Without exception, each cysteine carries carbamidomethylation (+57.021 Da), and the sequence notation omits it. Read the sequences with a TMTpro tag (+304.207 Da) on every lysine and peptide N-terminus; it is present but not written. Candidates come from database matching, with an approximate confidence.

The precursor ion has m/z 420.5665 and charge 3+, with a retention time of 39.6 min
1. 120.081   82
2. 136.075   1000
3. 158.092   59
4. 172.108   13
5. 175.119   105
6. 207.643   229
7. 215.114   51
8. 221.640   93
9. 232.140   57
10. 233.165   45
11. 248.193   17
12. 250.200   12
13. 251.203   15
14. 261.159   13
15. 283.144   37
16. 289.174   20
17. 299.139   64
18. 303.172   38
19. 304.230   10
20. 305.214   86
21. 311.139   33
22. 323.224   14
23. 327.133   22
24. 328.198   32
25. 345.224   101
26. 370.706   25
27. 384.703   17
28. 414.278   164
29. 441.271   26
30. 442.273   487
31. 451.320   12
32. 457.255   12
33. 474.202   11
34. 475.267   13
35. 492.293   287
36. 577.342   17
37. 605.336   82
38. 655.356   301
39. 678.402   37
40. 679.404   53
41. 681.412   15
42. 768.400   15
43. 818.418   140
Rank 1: HYYFLGR [confident]
Modified residues: only the fixed ones; Chemical formula: C55[13C]7H87N13[15N]2O13; Intensity explained: 87%; Bond coverage: 6 of 6; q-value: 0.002; From protein: Ubiquitin-protein ligase E3C (Ube3c, Q80U95); Location: 817-823; Protein's organism: Mus musculus
Peak annotations:
  136.075 Imm-Y
  442.273 b1
  655.356 y5
  492.293 y4
  414.278 a1
  818.418 y6
  175.119 y1
  345.224 y3
  221.640 b1++
  305.214 tag ion
  120.081 Imm-F
  605.336 b2
  299.139 internal YY-CO
  158.092 y1-NH3
  232.140 y2
  215.114 y2-NH3
  233.165 internal FL-CO
  303.172 b2++
  283.144 internal YF-CO
  311.139 internal YF
  328.198 y3-NH3
  327.133 internal YY
  384.703 b3++
  577.342 a2
  768.400 b3
  261.159 internal FL
  475.267 y4-NH3
  474.202 internal YYF

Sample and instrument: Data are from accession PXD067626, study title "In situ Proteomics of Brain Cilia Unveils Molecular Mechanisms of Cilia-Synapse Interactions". The origin of the sample is Mus musculus. Recorded for this sample: extract: streptavidin-enriched biotinylated proteins; fraction: fraction 10. Proteins were proteolysed with trypsin. The fragments were produced by HCD.